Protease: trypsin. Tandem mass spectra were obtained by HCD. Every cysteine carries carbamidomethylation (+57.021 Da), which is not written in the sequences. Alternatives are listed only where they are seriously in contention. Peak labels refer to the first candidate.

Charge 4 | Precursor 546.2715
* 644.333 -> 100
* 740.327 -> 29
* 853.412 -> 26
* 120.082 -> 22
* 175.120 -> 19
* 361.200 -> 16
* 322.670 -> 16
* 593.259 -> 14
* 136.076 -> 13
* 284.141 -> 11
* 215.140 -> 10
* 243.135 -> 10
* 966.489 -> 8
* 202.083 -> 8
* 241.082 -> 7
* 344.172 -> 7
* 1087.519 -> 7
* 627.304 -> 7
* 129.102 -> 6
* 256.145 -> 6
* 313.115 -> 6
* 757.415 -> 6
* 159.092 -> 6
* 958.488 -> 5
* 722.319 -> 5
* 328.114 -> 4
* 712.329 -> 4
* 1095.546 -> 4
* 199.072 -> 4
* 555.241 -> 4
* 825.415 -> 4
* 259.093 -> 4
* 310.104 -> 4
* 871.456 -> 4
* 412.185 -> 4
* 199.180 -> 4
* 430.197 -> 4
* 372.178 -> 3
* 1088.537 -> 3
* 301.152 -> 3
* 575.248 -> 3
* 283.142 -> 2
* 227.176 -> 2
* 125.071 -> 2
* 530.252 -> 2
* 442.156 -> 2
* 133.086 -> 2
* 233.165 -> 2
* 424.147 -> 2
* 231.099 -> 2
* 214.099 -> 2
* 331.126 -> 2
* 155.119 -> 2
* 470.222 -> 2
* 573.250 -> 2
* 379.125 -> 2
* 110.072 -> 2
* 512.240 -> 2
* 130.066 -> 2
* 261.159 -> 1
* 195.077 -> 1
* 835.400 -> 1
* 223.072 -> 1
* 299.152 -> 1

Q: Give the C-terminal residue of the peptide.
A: The residue is arginine (R).

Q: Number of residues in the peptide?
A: 17 residues in total.

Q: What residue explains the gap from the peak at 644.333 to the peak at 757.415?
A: A difference of 113.082 is observed; it matches leucine or isoleucine (L/I), residue mass 113.084.

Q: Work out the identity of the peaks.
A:
175.120 → y1 +R
361.200 → y2 +W
644.333 → y4 +PW
322.670 → y4(2+)
757.415 → y5 +L
871.456 → y6 +N
958.488 → y7 +S
301.152 → b3 +KGD
430.197 → b4 +E
593.259 → b5 +Y
740.327 → b6 +F
853.412 → b7 +I
966.489 → b8 +L
1095.546 → b9 +E
344.172 → y2-17
530.252 → y3-17
627.304 → y4-17
283.142 → b3-18
412.185 → b4-18
575.248 → b5-18
722.319 → b6-18
835.400 → b7-18
712.329 → a6
825.415 → a7
199.180 → int. IL-28
202.083 → int. SN
215.140 → int. LE-28
227.176 → int. IL
231.099 → int. EE-28
233.165 → int. FI-28
241.082 → int. EE-18
243.135 → int. LE
256.145 → int. PW-28
259.093 → int. EE
261.159 → int. FI
284.141 → int. PW
313.115 → int. ESN-18
331.126 → int. ESN
372.178 → int. LEE
470.222 → int. PWW
120.082 → Imm-F
136.076 → Imm-Y
159.092 → Imm-W

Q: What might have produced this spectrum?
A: KGDEYFILEESNLPWWR
Confidence in the match: 99%